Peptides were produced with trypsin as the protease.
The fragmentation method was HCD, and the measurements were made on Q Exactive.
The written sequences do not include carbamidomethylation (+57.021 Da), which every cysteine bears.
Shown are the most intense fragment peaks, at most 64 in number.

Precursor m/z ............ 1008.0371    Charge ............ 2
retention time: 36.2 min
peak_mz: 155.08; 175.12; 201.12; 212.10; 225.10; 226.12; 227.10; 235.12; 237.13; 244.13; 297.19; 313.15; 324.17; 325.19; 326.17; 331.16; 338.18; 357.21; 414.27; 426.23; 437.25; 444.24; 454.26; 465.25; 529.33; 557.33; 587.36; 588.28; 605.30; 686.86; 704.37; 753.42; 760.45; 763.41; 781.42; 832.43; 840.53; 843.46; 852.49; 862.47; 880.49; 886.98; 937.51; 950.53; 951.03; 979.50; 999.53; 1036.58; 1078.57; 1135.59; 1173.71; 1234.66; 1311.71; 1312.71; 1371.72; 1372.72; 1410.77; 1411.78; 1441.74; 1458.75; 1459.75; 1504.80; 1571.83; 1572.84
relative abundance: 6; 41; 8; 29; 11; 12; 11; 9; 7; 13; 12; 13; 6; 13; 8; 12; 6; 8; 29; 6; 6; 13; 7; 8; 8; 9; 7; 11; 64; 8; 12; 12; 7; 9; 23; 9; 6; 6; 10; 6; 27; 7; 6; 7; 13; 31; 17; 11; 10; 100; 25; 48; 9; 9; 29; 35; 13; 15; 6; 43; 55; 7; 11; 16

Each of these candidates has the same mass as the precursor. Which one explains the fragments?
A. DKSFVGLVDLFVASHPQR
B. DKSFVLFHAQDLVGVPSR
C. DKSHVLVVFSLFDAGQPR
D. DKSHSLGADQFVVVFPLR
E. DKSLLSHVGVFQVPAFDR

(E)

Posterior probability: 0.99
Fragment ions: 175.12: y1 | 605.30: y5 | 704.37: y6 | 832.43: y7 | 979.50: y8 | 1078.57: y9 | 1135.59: y10 | 1234.66: y11 | 1371.72: y12 | 1458.75: y13 | 1571.83: y14 | 950.53: y17++ | 244.13: b2 | 331.16: b3 | 444.24: b4 | 557.33: b5 | 781.42: b7 | 880.49: b8 | 937.51: b9 | 1036.58: b10 | 1311.71: b12 | 1410.77: b13 | 588.28: y5-NH3 | 226.12: b2-H2O | 227.10: b2-NH3 | 313.15: b3-H2O | 426.23: b4-H2O | 763.41: b7-H2O | 862.47: b8-H2O | 529.33: a5 | 753.42: a7 | 852.49: a8 | 999.53: p-NH3++ | 201.12: int SL | 225.10: int SH | 237.13: int HV | 324.17: int SHV | 325.19: int QVP | 338.18: int LSH | 437.25: int LSHV | 951.03: y17++ isotope | 1312.71: b12 isotope | 1372.72: y12 isotope | 1411.78: b13 isotope | 1459.75: y13 isotope | 1572.84: y14 isotope